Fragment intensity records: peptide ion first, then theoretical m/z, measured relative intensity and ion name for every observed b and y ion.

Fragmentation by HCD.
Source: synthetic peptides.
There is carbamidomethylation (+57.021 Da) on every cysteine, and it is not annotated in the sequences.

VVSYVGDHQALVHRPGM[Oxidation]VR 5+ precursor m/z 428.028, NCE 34
1) [175.1190, 49] y1
2) [199.1441, 23] b2
3) [434.7321, 21] y7^2
4) [472.9262, 55] y12^3
5) [484.2664, 28] y8^2
6) [530.2757, 100] y14^3
7) [540.8084, 14] y9^2
8) [563.2985, 85] y15^3
9) [575.2970, 21] y5
10) [576.3270, 70] y10^2
11) [640.3562, 64] y11^2
12) [708.8857, 27] y12^2
13) [794.9099, 31] y14^2

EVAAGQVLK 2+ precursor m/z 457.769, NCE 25
1) [147.1128, 13] y1
2) [229.1183, 21] b2
3) [260.1969, 10] y2
4) [300.1554, 4] b3
5) [308.1949, 5] y6^2
6) [343.7134, 25] y7^2
7) [359.2653, 6] y3
8) [371.1925, 1] b4
9) [393.2476, 2] y8^2
10) [487.3239, 4] y4
11) [544.3453, 84] y5
12) [556.2725, 1] b6
13) [615.3824, 56] y6
14) [655.3409, 1] b7
15) [686.4196, 100] y7
16) [785.4880, 1] y8

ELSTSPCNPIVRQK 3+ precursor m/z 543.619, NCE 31
1) [147.1128, 3] y1
2) [216.1399, 4] y3^2
3) [243.1339, 6] b2
4) [275.1714, 1] y2
5) [370.7425, 5] y6^2
6) [427.7640, 1] y7^2
7) [431.2725, 10] y3
8) [530.3409, 12] y4
9) [556.3057, 100] y9^2
10) [599.8217, 56] y10^2
11) [643.4250, 4] y5
12) [650.3455, 16] y11^2
13) [693.8616, 45] y12^2
14) [740.4777, 29] y6
15) [750.4036, 1] y13^2
16) [854.5207, 14] y7
17) [1014.5513, 6] y8
18) [1111.6041, 5] y9

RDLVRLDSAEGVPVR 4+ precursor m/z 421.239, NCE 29
1) [175.1190, 10] y1
2) [186.1237, 20] y3^2
3) [235.6579, 1] y4^2
4) [272.1353, 1] b2
5) [274.1874, 6] y2
6) [319.1822, 1] b8^3
7) [320.6981, 1] b5^2
8) [371.2401, 67] y3
9) [377.2401, 1] b6^2
10) [385.2194, 1] b3
11) [385.8754, 1] b10^3
12) [400.2228, 1] y11^3
13) [404.8826, 1] b11^3
14) [434.7536, 9] b7^2
15) [478.2696, 9] b8^2
16) [484.2878, 1] b4
17) [513.7881, 20] b9^2
18) [527.3300, 6] y5
19) [578.3094, 19] b10^2
20) [606.8202, 100] b11^2
21) [656.3544, 6] b12^2
22) [1212.6332, 1] b11

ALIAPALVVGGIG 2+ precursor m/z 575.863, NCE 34
1) [185.1284, 100] b2
2) [189.1234, 55] y2
3) [246.1448, 18] y3
4) [298.2125, 89] b3
5) [303.1663, 18] y4
6) [369.2496, 23] b4
7) [466.3024, 22] b5
8) [537.3395, 43] b6
9) [650.4236, 41] b7
10) [749.4920, 34] b8

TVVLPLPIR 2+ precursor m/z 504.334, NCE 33
1) [175.1190, 11] y1
2) [201.1234, 56] b2
3) [298.2000, 15] y5^2
4) [300.1918, 34] b3
5) [385.2558, 10] y3
6) [413.2758, 4] b4
7) [595.3926, 100] y5
8) [807.5451, 59] y7

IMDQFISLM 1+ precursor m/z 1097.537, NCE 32
1) [245.1318, 58] b2
2) [360.1588, 61] b3
3) [488.2173, 69] b4
4) [635.2858, 100] b5
5) [835.4019, 16] b7